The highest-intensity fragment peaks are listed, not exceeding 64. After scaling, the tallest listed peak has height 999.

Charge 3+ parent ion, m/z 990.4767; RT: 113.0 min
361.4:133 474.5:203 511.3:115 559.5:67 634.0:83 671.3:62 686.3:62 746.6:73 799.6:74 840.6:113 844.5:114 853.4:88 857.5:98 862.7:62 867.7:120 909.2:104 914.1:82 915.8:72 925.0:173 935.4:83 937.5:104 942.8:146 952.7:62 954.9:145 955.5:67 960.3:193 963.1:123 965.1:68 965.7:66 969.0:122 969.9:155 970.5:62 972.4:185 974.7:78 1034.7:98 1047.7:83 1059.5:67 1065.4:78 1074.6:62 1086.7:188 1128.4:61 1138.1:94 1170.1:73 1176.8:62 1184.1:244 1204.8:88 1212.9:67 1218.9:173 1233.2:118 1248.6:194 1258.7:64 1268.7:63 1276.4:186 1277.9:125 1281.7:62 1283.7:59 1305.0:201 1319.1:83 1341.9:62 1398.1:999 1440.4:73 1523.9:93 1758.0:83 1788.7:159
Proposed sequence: [+43.0058]-DKEPDVLFVGDSMVQLMQQYEIWR (high, 85%)
Formula: C132H201N33O41S2
Calculated mass: 2968.4099 Da
Precursor mass error: -0.6 ppm
Cleavages seen: 12 of 23
Annotation: y2 = 361.4, y3 = 474.5, y9++ = 634.0, y14++ = 914.1, y15++ = 942.8, y21++ = 1277.9, b7 = 840.6, b9 = 1086.7, b11 = 1258.7, b16++ = 909.2, b17++ = 974.7, b20++ = 1184.1, b23++ = 1398.1, y21-H2O++ = 1268.7, b8-NH3 = 970.5, b17-H2O++ = 965.7, b21++ or y9-H2O = 1248.6

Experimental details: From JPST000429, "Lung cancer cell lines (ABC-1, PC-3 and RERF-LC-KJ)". The sample was prepared from Homo sapiens. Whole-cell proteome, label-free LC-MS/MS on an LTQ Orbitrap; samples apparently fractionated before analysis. Conditions of this sample: strain: PC-3; material: cells; health: lung adenocarcinoma. The digest was prepared with trypsin. These are CID spectra acquired on LTQ Orbitrap. Low-resolution MS/MS; allow 0.5 m/z on fragment masses.